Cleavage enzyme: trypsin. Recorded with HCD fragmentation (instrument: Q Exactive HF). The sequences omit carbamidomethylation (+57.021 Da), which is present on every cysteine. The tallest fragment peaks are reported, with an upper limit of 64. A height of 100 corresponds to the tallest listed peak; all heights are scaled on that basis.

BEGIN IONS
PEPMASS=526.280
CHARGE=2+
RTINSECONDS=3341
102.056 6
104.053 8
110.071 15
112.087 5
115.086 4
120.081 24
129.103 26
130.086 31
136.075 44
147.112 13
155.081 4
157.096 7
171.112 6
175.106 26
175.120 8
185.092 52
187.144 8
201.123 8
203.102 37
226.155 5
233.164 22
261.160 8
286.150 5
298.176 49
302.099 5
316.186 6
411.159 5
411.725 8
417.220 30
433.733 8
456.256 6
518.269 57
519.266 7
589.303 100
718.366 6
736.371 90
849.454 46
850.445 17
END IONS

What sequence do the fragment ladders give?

For precursor m/z 526.280 and charge 2+: neutral mass 1050.545 Da.

y ions in order from the C-terminus, measured from water plus a proton (19.018):
y1 175.120: +156.102 = R
y? 417.220: +242.100 = a mass that would fit N + Q
y? 518.269: +101.049 = T
y? 589.303: +71.034 = A
y? 736.371: +147.068 = F
y? 849.454: +113.083 = L/I
From the final y ion to the whole peptide (MH+): 202.10 = a gap consistent with T + T

The b ions, taken from the N-terminus, build up from a proton (1.007):
b2 203.102: +202.095 = a mass that would fit A + M, or T + T
b3 316.186: +113.084 = L/I

Partial sequence: [202.095]LFAT[242.100]R. Any L could be I.

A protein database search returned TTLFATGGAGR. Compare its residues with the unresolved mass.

202.095: TT, 202.095 by calculation
242.100: GGAG, 242.102 by calculation
Its calculated mass is 1050.546 Da, and the precursor gives 1050.545.

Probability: 0.99
Identified fragments: R-NH3 immonium at 112.087; F immonium at 120.081; a2 at 175.106; y1 at 175.120; b2-H2O at 185.092; b2 at 203.102; LF-CO internal at 233.164; LF internal at 261.160; y3-NH3 at 286.150; b3-H2O at 298.176; b3 at 316.186; y5 at 417.220; y6 at 518.269; y7 at 589.303; y8-H2O at 718.366; y8 at 736.371; y9 at 849.454